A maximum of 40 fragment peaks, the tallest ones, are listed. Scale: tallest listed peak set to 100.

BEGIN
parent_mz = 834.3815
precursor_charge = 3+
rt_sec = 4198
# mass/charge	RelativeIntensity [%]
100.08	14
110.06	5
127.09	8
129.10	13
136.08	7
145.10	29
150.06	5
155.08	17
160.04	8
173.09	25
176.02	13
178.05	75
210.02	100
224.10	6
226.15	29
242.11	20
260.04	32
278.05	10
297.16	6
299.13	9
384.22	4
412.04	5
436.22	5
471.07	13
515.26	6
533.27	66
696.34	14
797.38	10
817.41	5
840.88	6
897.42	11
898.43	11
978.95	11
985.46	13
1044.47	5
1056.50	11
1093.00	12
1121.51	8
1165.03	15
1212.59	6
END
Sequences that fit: {"ATSGPMYLSDHEGVASTTYPKGTM": "99%"}
Modifications: none; Precursor mass error: -0.9 ppm; Matched intensity: 53%; Cleavages seen: 16 of 23; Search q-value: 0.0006; Observed mass: 2500.123 Da; Peptide ends: one end was not made by the enzyme
Peak assignments: 136.08 imm. Y; 145.10 a2; 150.06 y1; 155.08 b2-H2O; 173.09 b2; 226.15 internal PK; 242.11 b3-H2O; 299.13 b4-H2O; 384.22 internal PKGT; 436.22 y4; 515.26 y5-H2O; 533.27 y5; 696.34 y6; 797.38 y7; 840.88 y16^2; 897.42 y17^2; 898.43 y8; 978.95 y18^2; 985.46 y9; 1044.47 y19^2; 1056.50 y10; 1093.00 y20^2; 1121.51 y21^2; 1165.03 y22^2; 1212.59 y12

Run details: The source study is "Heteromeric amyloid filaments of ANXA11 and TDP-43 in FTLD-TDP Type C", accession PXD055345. Source organism: Homo sapiens. Sample details: material: prefrontal cortex, sarkosyl-insoluble filament extract; clinical group: FTLD-TDP type C; extract: sarkosyl-insoluble, chymotrypsin digest; fraction: 4. The peptides result from digestion with chymotrypsin. Acquired on Q Exactive Plus with HCD.